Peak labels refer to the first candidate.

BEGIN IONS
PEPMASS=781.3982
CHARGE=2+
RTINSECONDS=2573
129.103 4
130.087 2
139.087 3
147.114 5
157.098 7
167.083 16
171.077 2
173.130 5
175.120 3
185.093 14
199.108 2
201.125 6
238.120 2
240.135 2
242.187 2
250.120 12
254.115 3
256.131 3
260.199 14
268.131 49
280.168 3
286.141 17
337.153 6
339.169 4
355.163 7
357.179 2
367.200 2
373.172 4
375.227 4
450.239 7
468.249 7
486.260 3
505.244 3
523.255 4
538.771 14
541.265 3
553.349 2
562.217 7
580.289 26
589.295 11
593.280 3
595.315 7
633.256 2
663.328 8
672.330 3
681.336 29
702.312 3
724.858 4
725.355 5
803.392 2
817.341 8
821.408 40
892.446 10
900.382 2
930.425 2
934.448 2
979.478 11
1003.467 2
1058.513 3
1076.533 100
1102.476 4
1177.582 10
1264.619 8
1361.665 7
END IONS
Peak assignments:
y_10 1076.53
internal PST-H2O 268.13
y_7 821.41
y_13++ 681.34
y_11-H2O++ 580.29
internal PST 286.14
internal SP-H2O 167.08
y_2 260.20
internal SP 185.09
y_10++ 538.77
y_9 979.48
y_11++ 589.30
y_8 892.45
y_11 1177.58
y_12 1264.62
internal APEG 355.16
internal PEGYD 562.22
b_5-H2O 468.25
y_5 595.32
y_13 1361.67
internal SP-CO 157.10
b_2 201.13
y_1 147.11
a_2 173.13
y_14++ M+1 725.36
y_1-H2O 129.10
y_14++ 724.86
internal SPST 373.17
y_3 375.23
y_10-H2O 1058.51
internal PSTPSA 541.27
b_3-H2O 280.17
internal PSA 256.13
b_5 486.26
y_13-H2O++ 672.33
y_7-H2O 803.39
internal PSA-H2O 238.12
internal TP 199.11
y_1-NH3 130.09
b_4-H2O 367.20
internal TPSA 357.18
y_2-H2O 242.19
Match: ISPSTPSAPEGYDLK
ID confidence: very high, 99%
Alternative assignments: nothing close
Modifications: none | Formula: C69H108N16O25 | Calculated monoisotopic mass: 1560.7672 Da | Mass error: +9.4 ppm | Backbone bonds with an ion: 12 of 14 | Protein match: F-box only protein 42 (FBXO42, Q6P3S6) | Residues: 463-477 | Taxon: Homo sapiens | Observed mass: 1560.782 Da | Residues whose order the peaks leave open: P9-E10, G11-Y12

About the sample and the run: Species sampled: Homo sapiens. How were the ions fragmented? By HCD.